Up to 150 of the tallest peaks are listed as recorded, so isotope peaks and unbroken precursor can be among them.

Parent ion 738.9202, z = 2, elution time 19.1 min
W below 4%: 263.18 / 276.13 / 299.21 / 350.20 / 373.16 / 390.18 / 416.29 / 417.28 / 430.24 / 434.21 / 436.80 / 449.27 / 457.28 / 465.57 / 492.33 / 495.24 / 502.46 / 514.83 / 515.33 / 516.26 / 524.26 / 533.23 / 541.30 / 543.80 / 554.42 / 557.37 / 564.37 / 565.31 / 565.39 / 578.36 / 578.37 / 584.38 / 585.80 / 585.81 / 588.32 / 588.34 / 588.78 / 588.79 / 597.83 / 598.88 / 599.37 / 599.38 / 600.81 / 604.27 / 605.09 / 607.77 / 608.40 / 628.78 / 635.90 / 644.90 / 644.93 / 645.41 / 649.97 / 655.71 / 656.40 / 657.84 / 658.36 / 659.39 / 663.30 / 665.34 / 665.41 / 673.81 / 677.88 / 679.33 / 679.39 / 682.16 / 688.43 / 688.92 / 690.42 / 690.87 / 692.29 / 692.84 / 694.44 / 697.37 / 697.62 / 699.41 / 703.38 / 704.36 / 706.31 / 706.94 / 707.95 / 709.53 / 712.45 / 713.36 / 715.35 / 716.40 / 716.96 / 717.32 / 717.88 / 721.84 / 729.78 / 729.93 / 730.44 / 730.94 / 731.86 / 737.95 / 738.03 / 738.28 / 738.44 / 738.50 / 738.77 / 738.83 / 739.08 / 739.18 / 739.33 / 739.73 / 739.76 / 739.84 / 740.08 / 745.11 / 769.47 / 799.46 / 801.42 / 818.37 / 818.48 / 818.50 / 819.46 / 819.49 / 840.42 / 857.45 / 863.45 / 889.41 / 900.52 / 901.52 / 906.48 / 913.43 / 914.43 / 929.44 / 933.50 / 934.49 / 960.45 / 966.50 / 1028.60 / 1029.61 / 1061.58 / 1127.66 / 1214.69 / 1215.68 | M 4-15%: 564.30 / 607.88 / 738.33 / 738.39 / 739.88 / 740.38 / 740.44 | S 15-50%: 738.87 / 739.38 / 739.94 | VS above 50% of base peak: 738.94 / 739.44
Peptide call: TSKVKDQLKVSPF
Assignment confidence: near certain, 99%
Chemical formula: C67H113N17O20
Calculated mass: 1475.8348 Da
Intensity explained: 8%
Species: Homo sapiens
Observed mass: 1475.826 Da
Order not fixed by the main ion series: T1-V4
Fragment ions: y2+ at 263.18; b3-H2O+ at 299.21; y3+ at 350.20; b4+ at 416.29; b4+ 13C at 417.28; y4+ at 449.27; b11++ at 607.88; b12++ at 656.40; b6+ at 659.39; y6+ at 690.42; prec-H2O++ at 729.93; b7-H2O+ at 769.47; y7+ at 818.48; b8+ at 900.52; y8+ at 933.50; y8+ 13C at 934.49; b9+ at 1028.60; y9+ at 1061.58; b10+ at 1127.66; b11+ at 1214.69; b11+ 13C at 1215.68

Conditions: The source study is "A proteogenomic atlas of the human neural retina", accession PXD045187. The sample derives from Homo sapiens. Sample conditions: material: neural retina; clinical group: healthy (no visual impairment). Peptides were generated by digestion with chymotrypsin. The experiment used timsTOF Pro 2 as its mass spectrometer. Fragment m/z values are accurate only to about 0.5.